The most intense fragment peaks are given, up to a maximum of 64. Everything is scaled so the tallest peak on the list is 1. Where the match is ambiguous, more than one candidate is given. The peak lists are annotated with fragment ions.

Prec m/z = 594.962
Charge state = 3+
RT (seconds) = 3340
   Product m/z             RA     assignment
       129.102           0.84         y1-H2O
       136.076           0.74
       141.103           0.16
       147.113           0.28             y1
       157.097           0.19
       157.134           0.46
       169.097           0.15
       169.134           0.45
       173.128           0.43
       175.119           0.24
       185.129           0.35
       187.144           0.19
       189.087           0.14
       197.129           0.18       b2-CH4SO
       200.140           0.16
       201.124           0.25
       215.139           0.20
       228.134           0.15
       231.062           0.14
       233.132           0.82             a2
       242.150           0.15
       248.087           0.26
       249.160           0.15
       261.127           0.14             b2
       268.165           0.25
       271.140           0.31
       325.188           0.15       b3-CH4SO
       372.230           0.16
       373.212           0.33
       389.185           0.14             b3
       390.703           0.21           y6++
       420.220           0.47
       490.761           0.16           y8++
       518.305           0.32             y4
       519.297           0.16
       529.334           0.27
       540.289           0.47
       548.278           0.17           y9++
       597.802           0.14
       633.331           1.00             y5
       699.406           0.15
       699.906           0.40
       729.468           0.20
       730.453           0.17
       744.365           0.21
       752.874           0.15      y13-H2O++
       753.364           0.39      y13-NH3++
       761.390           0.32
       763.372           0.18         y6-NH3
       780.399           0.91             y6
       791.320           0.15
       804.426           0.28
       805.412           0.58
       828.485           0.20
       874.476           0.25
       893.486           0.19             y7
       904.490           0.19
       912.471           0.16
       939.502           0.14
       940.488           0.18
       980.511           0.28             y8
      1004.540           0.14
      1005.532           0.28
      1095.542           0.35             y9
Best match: M[+15.9949]LQEAVDSLFDNTRK
Reliability: 0.99
Elemental formula: C75H123N21O27S | Matched intensity: 37% | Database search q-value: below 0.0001 | Neutral mass: 1781.864 Da

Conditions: Sample from Maribacter sp. MAR_2009_72. Sample conditions: strain: MAR_2009_72 (DSM 29384); material: cells; medium: HaHa_100V with 0.3 g/L casamino acids; treatment: galactose; dose: 2 g/L; time: harvest at OD600 0.25. Protease: trypsin. Mass spectrometer Q Exactive HF, fragmentation HCD.